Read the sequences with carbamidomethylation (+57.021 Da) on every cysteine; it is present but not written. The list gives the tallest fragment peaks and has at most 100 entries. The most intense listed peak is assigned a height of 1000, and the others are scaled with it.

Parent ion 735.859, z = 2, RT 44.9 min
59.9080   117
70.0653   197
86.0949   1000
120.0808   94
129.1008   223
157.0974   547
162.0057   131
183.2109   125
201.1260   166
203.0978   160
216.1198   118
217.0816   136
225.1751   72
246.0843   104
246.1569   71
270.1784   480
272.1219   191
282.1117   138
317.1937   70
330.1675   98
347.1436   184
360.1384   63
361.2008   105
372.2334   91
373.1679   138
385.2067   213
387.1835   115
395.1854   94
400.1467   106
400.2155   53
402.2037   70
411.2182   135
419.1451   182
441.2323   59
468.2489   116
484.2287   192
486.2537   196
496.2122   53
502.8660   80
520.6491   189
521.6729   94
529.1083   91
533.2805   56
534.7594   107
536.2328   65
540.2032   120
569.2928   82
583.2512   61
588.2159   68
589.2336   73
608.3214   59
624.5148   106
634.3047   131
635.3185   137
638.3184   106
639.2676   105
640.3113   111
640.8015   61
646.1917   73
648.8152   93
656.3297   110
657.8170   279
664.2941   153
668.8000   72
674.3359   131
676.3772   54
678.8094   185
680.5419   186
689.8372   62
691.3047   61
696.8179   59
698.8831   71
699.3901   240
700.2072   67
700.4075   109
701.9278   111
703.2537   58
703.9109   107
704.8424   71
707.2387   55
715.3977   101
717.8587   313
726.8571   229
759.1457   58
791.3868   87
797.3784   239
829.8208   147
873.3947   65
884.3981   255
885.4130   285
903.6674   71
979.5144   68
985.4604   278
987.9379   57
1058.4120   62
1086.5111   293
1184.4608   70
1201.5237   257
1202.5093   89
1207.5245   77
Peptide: GVLDTTSYTDTAAR, probability 99%
Modifications: none; Formula: C61H99N17O25; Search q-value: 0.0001; Protein match: AP-endonuclease/AP-lyase / DNA-(Apurinic or apyrimidinic site) lyase (HFX_2720, I3R838); Position in protein: 239-252; Residues whose order the peaks leave open: G1-V2, T9-T11, A13-R14
Ions assigned: 86.09 Imm-L/I, 129.10 a2, 157.10 b2, 217.08 int DT, 246.16 y2, 270.18 b3, 317.19 y3, 330.17 int LDT, 385.21 b4, 468.25 b5-H2O, 484.23 y9-H2O++, 486.25 b5, 534.76 y10-H2O++, 569.29 b6-H2O, 634.30 y6, 648.82 y12-H2O++, 656.33 b7-H2O, 657.82 y12++, 674.34 b7, 726.86 precursor-H2O++, 797.38 y7, 884.40 y8, 985.46 y9, 1086.51 y10, 1201.52 y11, 1207.52 b12-H2O

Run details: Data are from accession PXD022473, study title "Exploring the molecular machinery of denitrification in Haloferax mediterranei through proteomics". The sample derives from Haloferax mediterranei ATCC 33500. Sample conditions: strain: R-4 (ATCC 33500); material: membrane fraction (detergent micelles); genotype: wild type; treatment: anaerobic with 50 mM nitrate (denitrifying); time: 6 days anaerobic incubation; medium: 20% salt water with 0.5% yeast extract; extract: Triton X-100 solubilised membrane proteins; method: reversed-phase peptide LC, positive ESI QTOF, Auto MS/MS. The proteins underwent trypsin digestion. For these spectra the fragmentation method was CID.